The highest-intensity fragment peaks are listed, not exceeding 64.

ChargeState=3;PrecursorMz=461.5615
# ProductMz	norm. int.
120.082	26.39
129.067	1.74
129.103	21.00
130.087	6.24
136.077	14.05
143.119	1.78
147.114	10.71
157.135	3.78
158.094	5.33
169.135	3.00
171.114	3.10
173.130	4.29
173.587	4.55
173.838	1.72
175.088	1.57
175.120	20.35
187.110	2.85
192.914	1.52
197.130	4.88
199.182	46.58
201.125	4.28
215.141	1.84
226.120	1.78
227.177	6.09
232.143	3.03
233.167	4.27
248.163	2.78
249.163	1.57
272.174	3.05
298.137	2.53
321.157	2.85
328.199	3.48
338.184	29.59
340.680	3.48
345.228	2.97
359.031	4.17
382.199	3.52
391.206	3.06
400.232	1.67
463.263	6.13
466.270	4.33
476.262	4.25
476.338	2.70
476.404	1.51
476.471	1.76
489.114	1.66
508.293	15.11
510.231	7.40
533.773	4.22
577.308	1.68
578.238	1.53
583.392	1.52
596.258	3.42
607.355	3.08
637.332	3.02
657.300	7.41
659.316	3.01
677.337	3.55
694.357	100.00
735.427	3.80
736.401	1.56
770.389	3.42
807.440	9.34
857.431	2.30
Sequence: QLM[+15.9949]HSLFGDYR
Confidence: 99%
Modifications: oxidation on M3 | Precursor error: +12.9 ppm | Intensity explained: 27% | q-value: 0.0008 | Species: Homo sapiens | Order taken from the database: Q1-H4, G8-D9
What each peak is: 120.082: imm(F); 136.077: imm(Y); 158.094: y1-NH3; 175.120: y1; 298.137: b5-H2O++; 321.157: y2-NH3; 338.184: y2; 510.231: y4; 596.258: b5-NH3; 657.300: y5; 770.389: y6; 857.431: y7
Further peaks fit a co-eluting peptide: LIGEYGLR, 2+, precursor 460.77. Ions: 227.177: b2; 345.228: y3; 508.293: y4; 637.332: y5; 694.357: y6; 807.440: y7

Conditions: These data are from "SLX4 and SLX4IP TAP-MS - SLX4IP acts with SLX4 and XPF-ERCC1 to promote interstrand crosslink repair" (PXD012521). The analysed material came from Homo sapiens. Recorded for this sample: strain: HEK293T; material: cells; genotype: stable expression of C-terminal SFB-tagged SLX4IP; treatment: untreated; extract: tandem affinity purification (streptavidin and S-protein beads). Protein cleavage by trypsin. MS2 spectra: HCD, acquired on Q Exactive.